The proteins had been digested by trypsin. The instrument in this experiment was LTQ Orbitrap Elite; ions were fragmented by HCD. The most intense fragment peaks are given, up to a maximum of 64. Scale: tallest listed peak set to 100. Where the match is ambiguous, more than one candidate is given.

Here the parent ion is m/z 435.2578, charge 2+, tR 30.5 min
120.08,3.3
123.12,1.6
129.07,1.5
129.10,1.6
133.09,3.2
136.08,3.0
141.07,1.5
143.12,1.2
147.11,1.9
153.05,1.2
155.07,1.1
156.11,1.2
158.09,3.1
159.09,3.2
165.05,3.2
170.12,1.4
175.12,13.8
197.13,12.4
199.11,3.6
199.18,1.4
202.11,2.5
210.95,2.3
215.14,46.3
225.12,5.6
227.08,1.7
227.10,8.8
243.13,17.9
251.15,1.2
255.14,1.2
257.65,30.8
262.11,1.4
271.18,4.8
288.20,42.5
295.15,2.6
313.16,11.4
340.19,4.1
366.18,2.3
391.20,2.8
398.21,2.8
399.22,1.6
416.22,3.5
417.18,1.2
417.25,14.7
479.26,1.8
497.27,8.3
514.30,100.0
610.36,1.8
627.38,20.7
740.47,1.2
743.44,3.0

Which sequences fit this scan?
ELLPEIR [0.99]

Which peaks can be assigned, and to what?
175.12 -> y1; 288.20 -> y2; 417.25 -> y3; 514.30 -> y4; 257.65 -> y4(2+); 627.38 -> y5; 740.47 -> y6; 243.13 -> b2; 158.09 -> y1-NH3; 271.18 -> y2-NH3; 497.27 -> y4-NH3; 610.36 -> y5-NH3; 225.12 -> b2-H2O; 215.14 -> a2; 199.11 -> internal PE-CO; 227.10 -> internal PE; 340.19 -> internal LPE

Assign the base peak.
m/z 514.30 is labelled y4, which refers to the last 4 residues (PEIR), charge 1+.